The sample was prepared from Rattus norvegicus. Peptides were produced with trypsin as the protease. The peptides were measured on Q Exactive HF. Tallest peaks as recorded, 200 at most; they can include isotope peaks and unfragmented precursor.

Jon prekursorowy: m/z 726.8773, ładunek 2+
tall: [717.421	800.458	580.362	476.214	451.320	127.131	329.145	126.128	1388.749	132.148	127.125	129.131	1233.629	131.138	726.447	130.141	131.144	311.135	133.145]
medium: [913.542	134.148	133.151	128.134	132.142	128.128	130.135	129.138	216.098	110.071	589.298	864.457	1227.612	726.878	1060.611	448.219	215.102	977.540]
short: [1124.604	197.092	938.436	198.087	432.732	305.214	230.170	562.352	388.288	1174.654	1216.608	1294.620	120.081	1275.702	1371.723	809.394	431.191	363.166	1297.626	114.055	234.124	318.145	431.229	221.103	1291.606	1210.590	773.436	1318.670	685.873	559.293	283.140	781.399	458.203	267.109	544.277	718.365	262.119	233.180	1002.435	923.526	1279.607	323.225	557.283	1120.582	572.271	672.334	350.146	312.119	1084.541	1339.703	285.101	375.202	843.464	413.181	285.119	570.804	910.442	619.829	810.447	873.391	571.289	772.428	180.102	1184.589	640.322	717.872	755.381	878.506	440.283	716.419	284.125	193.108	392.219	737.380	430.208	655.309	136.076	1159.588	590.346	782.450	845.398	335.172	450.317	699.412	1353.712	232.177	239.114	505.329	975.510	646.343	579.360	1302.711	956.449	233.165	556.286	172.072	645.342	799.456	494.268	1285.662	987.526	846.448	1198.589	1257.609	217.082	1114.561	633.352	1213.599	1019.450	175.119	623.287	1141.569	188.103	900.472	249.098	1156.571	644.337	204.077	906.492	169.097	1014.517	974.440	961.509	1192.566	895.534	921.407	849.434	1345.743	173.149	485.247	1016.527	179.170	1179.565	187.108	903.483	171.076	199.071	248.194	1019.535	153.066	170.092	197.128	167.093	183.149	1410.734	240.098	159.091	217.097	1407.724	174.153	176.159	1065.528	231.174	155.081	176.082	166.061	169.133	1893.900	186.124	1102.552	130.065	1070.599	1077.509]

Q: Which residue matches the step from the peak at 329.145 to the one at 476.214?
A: The spacing of 147.069 matches phenylalanine (F), whose residue mass is 147.068.

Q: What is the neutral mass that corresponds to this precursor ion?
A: The m/z less the proton mass (1.00728), all multiplied by 2, is 1451.740 Da.

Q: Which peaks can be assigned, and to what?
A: 110.071: imm. H; 114.055: b1; 120.081: imm. F; 126.128: reporter ion; 127.125: reporter ion; 127.131: reporter ion; 128.128: reporter ion; 128.134: reporter ion; 129.131: reporter ion; 129.138: reporter ion; 130.135: reporter ion; 130.141: reporter ion; 131.138: reporter ion; 131.144: reporter ion; 132.142: reporter ion; 132.148: reporter ion; 133.145: reporter ion; 133.151: reporter ion; 134.148: reporter ion; 187.108: a2; 188.103: TN-CO internal; 197.092: b2-H2O; 198.087: TN-H2O internal; 215.102: b2; 216.098: TN internal; 234.124: NF-CO internal; 239.114: HE-CO internal; 249.098: HE-H2O internal; 262.119: NF internal; 267.109: HE internal; 285.101: M[+15.9949]H internal; 305.214: tag ion; 311.135: b3-H2O; 312.119: b3-NH3; 329.145: b3; 363.166: TNF internal; 375.202: NFL internal; 432.732: y4²⁺; 448.219: a4; 451.320: y1; 458.203: b4-H2O; 476.214: b4; 562.352: y2-H2O; 571.289: b5-H2O; 572.271: b5-NH3; 580.362: y2; 589.298: b5; 619.829: y7²⁺; 672.334: b6-CH4SO; 699.412: y3-H2O; 717.421: y3; 717.872: precursor-H2O²⁺; 718.365: precursor-NH3²⁺; 726.878: precursor²⁺; 800.458: y4-CH4SO; 809.394: b7-CH4SO; 845.398: a7; 846.448: y4-H2O; 864.457: y4; 873.391: b7; 913.542: y5-CH4SO; 938.436: b8-CH4SO; 974.440: a8; 977.540: y5; 1002.435: b8; 1060.611: y6-CH4SO; 1124.604: y6; 1174.654: y7-CH4SO; 1275.702: y8-CH4SO; 1339.703: y8

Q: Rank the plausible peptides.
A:
  [+42.0106]-ATNFLM[+15.9949]HEK[+304.2071]: 0.99